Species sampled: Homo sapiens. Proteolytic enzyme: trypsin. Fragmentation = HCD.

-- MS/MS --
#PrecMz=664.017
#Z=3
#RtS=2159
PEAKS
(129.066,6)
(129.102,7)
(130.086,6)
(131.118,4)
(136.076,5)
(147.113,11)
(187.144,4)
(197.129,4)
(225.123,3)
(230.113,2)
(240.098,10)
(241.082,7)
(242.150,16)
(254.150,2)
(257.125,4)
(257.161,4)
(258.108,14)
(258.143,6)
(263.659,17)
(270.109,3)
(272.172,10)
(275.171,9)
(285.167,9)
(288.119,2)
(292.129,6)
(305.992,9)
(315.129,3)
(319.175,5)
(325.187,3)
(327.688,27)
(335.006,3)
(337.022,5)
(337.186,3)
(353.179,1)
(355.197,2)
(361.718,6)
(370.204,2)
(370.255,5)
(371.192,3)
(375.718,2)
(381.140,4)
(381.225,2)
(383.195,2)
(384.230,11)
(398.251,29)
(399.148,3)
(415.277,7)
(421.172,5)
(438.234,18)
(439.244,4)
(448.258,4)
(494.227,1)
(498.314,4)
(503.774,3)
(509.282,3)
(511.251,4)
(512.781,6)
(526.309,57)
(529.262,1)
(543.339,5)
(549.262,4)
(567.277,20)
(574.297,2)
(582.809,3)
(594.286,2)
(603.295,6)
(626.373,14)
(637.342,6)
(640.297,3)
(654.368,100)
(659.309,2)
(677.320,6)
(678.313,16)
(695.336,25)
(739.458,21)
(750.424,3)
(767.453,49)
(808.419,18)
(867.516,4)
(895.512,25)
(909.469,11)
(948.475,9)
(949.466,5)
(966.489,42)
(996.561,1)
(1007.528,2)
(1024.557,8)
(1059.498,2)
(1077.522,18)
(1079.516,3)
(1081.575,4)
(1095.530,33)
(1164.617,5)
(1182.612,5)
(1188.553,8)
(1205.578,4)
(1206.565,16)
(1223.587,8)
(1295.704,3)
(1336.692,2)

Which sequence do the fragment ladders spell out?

Precursor m/z 664.017 at 3+ works out to 1989.029 Da neutral mass.

y ions: C-terminus first, starting mass water plus a proton (19.018):
y1 147.113: +128.095 = K
y2 275.171: +128.058 = Q
y3 438.234: +163.063 = Y
y4 567.277: +129.043 = E
y5 695.336: +128.059 = Q
y6 808.419: +113.083 = L/I
y7 909.469: +101.050 = T
y8 966.489: +57.020 = G
y9 1095.530: +129.041 = E
y10 1223.587: +128.057 = Q
Step from the final y ion to the whole peptide (MH+): 766.45 = a gap (residues unknown)

b ladder as read from the N-terminus, with a proton (1.007) as the base:
b2 285.167: +284.160 = a gap that may be Q + R (this step gives no order)
b3 398.251: +113.084 = L/I
b4 526.309: +128.058 = Q
b5 654.368: +128.059 = Q
b6 767.453: +113.085 = L/I
b7 895.512: +128.059 = Q
b8 1024.557: +129.045 = E
b9 1081.575: +57.018 = G
b10 1182.612: +101.037 = T
b11 1295.704: +113.092 = L/I

That gives <gap 284.160>LQQLQEGTLQEYQK; these steps do not settle the rest. Mass does not tell L from I, so L stands for either.

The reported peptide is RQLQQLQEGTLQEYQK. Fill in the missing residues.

284.160 Da is RQ, whose residues add up to 284.160.
Total: 1989.028 Da calculated, 1989.029 Da from the precursor.

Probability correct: 99%
Marked peaks:
147.113	y1 +K
275.171	y2 +Q
438.234	y3 +Y
567.277	y4 +E
695.336	y5 +Q
808.419	y6 +L
909.469	y7 +T
966.489	y8 +G
1095.530	y9 +E
1223.587	y10 +Q
285.167	b2 +RQ
398.251	b3 +L
526.309	b4 +Q
263.659	b4 2+
654.368	b5 +Q
327.688	b5 2+
767.453	b6 +L
384.230	b6 2+
895.512	b7 +Q
448.258	b7 2+
1024.557	b8 +E
512.781	b8 2+
1081.575	b9 +G
1182.612	b10 +T
1295.704	b11 +L
129.102	y1-H2O
130.086	y1-NH3
257.161	y2-H2O
258.143	y2-NH3
549.262	y4-H2O
677.320	y5-H2O
678.313	y5-NH3
948.475	y8-H2O
949.466	y8-NH3
1077.522	y9-H2O
1205.578	y10-H2O
1206.565	y10-NH3
603.295	y10-H2O 2+
381.225	b3-NH3
509.282	b4-NH3
637.342	b5-NH3
319.175	b5-NH3 2+
750.424	b6-NH3
375.718	b6-NH3 2+
1007.528	b8-NH3
503.774	b8-H2O 2+
1164.617	b10-H2O
582.809	b10-H2O 2+
370.255	a3
498.314	a4
626.373	a5
739.458	a6
867.516	a7
996.561	a8
230.113	internal QE-CO
240.098	internal QE-H2O
242.150	internal QL
257.125	internal QQ
258.108	internal QE
270.109	internal EGT-H2O
288.119	internal EGT
292.129	internal YQ
315.129	internal QEG
371.192	internal LQE
421.172	internal QEY
136.076	imm Y